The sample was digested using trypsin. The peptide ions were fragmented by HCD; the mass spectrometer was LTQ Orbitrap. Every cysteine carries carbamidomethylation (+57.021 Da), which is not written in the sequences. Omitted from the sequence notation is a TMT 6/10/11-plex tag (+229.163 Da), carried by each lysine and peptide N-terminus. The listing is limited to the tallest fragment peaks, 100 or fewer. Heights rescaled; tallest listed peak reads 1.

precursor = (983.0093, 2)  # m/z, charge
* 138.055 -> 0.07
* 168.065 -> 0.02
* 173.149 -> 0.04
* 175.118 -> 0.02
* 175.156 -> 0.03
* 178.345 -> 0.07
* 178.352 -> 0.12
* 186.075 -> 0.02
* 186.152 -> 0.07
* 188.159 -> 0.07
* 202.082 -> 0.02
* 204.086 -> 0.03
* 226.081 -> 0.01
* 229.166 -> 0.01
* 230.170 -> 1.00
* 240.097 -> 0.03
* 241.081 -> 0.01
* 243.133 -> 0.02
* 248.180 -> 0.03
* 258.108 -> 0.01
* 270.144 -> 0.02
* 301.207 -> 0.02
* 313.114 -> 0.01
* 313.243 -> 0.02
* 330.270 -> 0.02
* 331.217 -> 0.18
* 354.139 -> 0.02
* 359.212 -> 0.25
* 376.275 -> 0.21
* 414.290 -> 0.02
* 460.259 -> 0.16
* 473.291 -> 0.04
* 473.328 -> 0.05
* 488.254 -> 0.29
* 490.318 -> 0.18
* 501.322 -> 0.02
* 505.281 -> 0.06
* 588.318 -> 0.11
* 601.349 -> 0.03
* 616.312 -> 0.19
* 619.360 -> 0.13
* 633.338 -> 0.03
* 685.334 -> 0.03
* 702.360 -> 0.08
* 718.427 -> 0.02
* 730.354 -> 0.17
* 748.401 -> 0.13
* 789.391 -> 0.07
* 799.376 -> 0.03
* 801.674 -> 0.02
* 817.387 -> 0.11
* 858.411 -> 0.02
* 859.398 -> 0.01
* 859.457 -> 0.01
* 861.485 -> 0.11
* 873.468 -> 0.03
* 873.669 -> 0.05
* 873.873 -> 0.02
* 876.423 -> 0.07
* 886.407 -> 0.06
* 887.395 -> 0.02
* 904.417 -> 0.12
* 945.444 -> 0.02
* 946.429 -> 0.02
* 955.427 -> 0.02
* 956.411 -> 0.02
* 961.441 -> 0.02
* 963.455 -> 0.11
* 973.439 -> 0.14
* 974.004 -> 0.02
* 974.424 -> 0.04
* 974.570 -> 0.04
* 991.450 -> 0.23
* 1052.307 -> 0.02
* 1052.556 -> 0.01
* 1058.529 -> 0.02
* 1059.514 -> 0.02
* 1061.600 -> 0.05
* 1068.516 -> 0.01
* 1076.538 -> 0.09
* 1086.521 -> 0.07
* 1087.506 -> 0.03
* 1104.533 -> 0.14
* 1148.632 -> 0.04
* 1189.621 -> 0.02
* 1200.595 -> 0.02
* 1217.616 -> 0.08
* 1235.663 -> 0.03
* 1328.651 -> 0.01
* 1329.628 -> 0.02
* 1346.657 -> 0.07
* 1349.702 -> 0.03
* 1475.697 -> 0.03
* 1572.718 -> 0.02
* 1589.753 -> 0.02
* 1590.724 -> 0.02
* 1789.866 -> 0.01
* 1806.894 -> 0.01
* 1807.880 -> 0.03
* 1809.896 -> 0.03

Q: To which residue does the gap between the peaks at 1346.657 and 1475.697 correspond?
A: For a gap of 129.040, the match is glutamate (E), with residue mass 129.043.

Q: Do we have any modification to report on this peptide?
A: Negative.

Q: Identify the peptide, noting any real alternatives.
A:
* EEQNSSSLLEENK - confident

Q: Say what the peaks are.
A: 376.275 (y1+) | 490.318 (y2+) | 619.360 (y3+) | 748.401 (y4+) | 861.485 (y5+) | 974.570 (y6+) | 1061.600 (y7+) | 1148.632 (y8+) | 1235.663 (y9+) | 1349.702 (y10+) | 359.212 (b1+) | 488.254 (b2+) | 616.312 (b3+) | 730.354 (b4+) | 817.387 (b5+) | 904.417 (b6+) | 991.450 (b7+) | 1104.533 (b8+) | 1217.616 (b9+) | 1346.657 (b10+) | 1475.697 (b11+) | 1589.753 (b12+) | 473.291 (y2-NH3+) | 601.349 (y3-H2O+) | 799.376 (b5-H2O+) | 886.407 (b6-H2O+) | 887.395 (b6-NH3+) | 973.439 (b7-H2O+) | 974.424 (b7-NH3+) | 1086.521 (b8-H2O+) | 1087.506 (b8-NH3+) | 1200.595 (b9-NH3+) | 1328.651 (b10-H2O+) | 1329.628 (b10-NH3+) | 1572.718 (b12-NH3+) | 331.217 (a1+) | 460.259 (a2+) | 588.318 (a3+) | 702.360 (a4+) | 789.391 (a5+) | 876.423 (a6+) | 963.455 (a7+) | 1076.538 (a8+) | 1189.621 (a9+) | 974.004 (precursor-H2O++) | 202.082 (NS internal) | 240.097 (EQ-H2O internal) | 243.133 (LE internal) | 258.108 (EQ internal) | 230.170 (intact tag)

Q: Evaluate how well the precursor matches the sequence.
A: m/z calculated: 983.0125. Resulting error: -3.2 ppm.

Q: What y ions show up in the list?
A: y1, y2, y3, y4, y5, y6, y7, y8, y9 and y10.

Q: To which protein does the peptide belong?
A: AT-rich interactive domain-containing protein 4B (ARID4B, Q4LE39, Homo sapiens), residues 752 to 764.